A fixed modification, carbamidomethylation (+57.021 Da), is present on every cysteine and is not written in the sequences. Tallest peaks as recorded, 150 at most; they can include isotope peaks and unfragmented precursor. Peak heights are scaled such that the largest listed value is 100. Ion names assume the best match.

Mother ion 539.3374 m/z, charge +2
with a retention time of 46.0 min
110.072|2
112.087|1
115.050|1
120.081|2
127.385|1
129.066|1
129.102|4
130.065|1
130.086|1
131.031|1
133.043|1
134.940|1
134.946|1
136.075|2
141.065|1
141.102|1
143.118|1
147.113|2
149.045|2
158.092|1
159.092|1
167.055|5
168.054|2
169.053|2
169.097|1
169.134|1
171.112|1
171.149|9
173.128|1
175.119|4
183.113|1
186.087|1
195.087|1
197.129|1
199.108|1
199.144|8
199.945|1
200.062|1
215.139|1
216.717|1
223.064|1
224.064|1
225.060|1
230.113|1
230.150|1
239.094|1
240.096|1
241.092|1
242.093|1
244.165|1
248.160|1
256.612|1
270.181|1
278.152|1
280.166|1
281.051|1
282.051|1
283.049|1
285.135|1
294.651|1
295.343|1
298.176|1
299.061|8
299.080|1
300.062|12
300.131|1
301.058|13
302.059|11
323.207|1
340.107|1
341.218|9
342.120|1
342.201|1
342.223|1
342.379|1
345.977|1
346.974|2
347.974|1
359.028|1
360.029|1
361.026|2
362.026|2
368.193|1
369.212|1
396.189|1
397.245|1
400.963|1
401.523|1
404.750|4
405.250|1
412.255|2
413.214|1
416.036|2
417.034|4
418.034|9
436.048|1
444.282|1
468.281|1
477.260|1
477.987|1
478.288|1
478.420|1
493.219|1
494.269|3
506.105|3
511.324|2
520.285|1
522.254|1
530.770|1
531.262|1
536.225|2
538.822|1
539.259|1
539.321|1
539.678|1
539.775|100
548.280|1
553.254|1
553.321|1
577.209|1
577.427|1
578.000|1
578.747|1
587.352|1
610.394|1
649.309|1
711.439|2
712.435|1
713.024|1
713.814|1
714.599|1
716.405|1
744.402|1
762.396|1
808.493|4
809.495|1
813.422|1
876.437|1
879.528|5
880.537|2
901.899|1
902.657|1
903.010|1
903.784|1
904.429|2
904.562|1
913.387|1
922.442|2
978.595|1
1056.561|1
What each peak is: 129.102 -> y1-H2O, 130.086 -> y1-NH3, 147.113 -> y1, 171.149 -> a2, 199.144 -> b2, 244.165 -> y2, 270.181 -> b3, 280.166 -> internal PTV-H2O, 298.176 -> internal PTV, 323.207 -> y3-H2O, 341.218 -> y3, 342.223 -> y3 M+1, 369.212 -> internal VAPT, 397.245 -> internal PTVV, 404.750 -> y8^2, 405.250 -> y8^2 M+1, 412.255 -> y4, 468.281 -> b5, 511.324 -> y5, 610.394 -> y6, 711.439 -> y7, 808.493 -> y8, 809.495 -> y8 M+1, 879.528 -> y9, 880.537 -> y9 M+1, 978.595 -> y10
Assignment: VVAPTVVAPPK
Confidence: near certain, 99%
Competing matches: none in contention
PTMs: none | Backbone bonds with an ion: 10 of 10 | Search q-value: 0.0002

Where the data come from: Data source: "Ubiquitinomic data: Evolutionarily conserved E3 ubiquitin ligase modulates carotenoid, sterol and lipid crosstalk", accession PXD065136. Species sampled: Phaffia rhodozyma. Conditions of this sample: strain: CBS 6938; material: cells; time: 12 h culture; extract: K-ε-GG ubiquitin remnant peptide enrichment. Enzyme: trypsin. The spectra come from Q Exactive HF-X, and fragmentation was by HCD.